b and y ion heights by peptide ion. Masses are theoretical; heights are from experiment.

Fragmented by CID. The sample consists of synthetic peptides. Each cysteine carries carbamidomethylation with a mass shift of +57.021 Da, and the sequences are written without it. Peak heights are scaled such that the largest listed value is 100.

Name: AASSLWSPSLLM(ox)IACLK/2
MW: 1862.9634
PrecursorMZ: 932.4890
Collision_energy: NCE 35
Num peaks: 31
420.23 9 y3
430.23 7 b5
491.26 8 y4
532.80 1 y9²⁺
581.32 6 y10²⁺
604.35 5 y5
616.31 18 b6
624.84 3 y11²⁺
703.34 19 b7
717.88 3 y12²⁺
751.38 10 y6
774.42 17 y13²⁺
800.39 5 b8
817.94 5 y14²⁺
861.45 7 y15²⁺
864.47 18 y7
887.43 5 b9
896.97 10 y16²⁺
977.55 3 y8
1000.51 7 b10
1064.58 5 y9
1113.59 6 b11
1161.64 100 y10
1248.67 83 y11
1260.63 3 b12
1373.71 6 b13
1434.75 39 y12
1444.75 7 b14
1547.83 5 y13
1604.78 2 b15
1717.87 4 b16

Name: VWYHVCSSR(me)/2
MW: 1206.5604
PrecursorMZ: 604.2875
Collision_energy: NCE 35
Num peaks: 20
189.13 8 y1
276.17 3 y2
286.15 37 b2
343.18 1 b5²⁺
363.20 8 y3
380.18 37 y6²⁺
449.22 7 b3
461.71 100 y7²⁺
466.71 2 b7²⁺
510.22 3 b8²⁺
523.23 63 y4
554.75 47 y8²⁺
586.28 63 b4
622.30 63 y5
685.35 33 b5
759.36 71 y6
845.38 6 b6
922.42 82 y7
932.41 2 b7
1019.44 5 b8

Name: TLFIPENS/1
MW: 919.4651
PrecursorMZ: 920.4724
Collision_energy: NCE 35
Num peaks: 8
362.21 3 b3
446.19 100 y4
475.29 4 b4
559.27 7 y5
572.34 1 b5
701.39 2 b6
706.34 8 y6
815.43 7 b7

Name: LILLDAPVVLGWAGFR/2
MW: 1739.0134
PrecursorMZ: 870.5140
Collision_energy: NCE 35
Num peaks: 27
322.19 3 y2
340.26 12 b3
379.21 6 y3
450.25 13 y4
568.37 8 b5
636.33 14 y5
639.41 37 b6
693.35 46 y6
736.46 27 b7
757.43 19 y14²⁺
806.43 24 y7
813.97 2 y15²⁺
835.53 10 b8
905.50 20 y8
934.60 13 b9
1004.57 4 y9
1047.68 22 b10
1101.62 100 y10
1104.70 10 b11
1172.66 29 y11
1287.68 30 y12
1290.78 13 b12
1361.82 2 b13
1400.77 8 y13
1418.84 1 b14
1513.85 3 y14
1565.91 4 b15

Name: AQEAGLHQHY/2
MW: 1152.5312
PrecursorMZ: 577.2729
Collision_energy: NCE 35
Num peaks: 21
182.08 3 y1
200.10 30 b2
319.14 19 y2
329.15 24 b3
377.69 3 y6²⁺
400.18 9 b4
413.20 5 y7²⁺
447.20 15 y3
457.20 5 b5
477.73 33 y8²⁺
486.74 100 b9²⁺
541.75 18 y9²⁺
570.29 3 b6
584.26 20 y4
697.34 15 y5
707.35 33 b7
754.36 64 y6
825.40 69 y7
835.41 12 b8
954.44 76 y8
972.46 5 b9

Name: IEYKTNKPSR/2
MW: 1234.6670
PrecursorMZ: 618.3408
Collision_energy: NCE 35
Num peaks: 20
175.12 1 y1
243.13 10 b2
301.17 1 y5²⁺
359.20 17 y3
375.20 1 b6²⁺
406.20 4 b3
415.75 11 y7²⁺
487.30 7 y4
497.28 100 y8²⁺
531.28 2 b9²⁺
534.29 3 b4
561.80 16 y9²⁺
601.34 46 y5
635.34 6 b5
702.39 43 y6
749.38 5 b6
830.48 13 y7
877.48 6 b7
993.55 11 y8
1061.56 3 b9

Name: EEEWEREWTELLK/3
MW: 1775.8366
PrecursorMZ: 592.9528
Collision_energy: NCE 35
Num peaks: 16
259.09 1 b2
260.20 3 y2
302.19 3 y5²⁺
373.28 4 y3
395.23 12 y6²⁺
459.75 1 y7²⁺
502.32 12 y4
537.80 83 y8²⁺
574.21 2 b4
602.32 100 y9²⁺
603.37 62 y5
695.36 82 y10²⁺
759.88 32 y11²⁺
789.45 19 y6
815.87 1 b12²⁺
918.49 6 y7

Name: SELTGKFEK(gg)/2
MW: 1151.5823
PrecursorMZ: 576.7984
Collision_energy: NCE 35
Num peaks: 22
217.08 43 b2
261.16 31 y1
308.67 1 b6²⁺
330.17 22 b3
333.18 1 y4²⁺
361.70 3 y5²⁺
382.20 3 b7²⁺
390.20 6 y2
412.22 5 y6²⁺
431.21 26 b4
446.72 3 b8²⁺
468.76 100 y7²⁺
488.24 7 b5
533.28 6 y8²⁺
537.27 34 y3
616.33 8 b6
665.36 10 y4
722.38 82 y5
763.40 14 b7
823.43 91 y6
892.44 40 b8
936.51 39 y7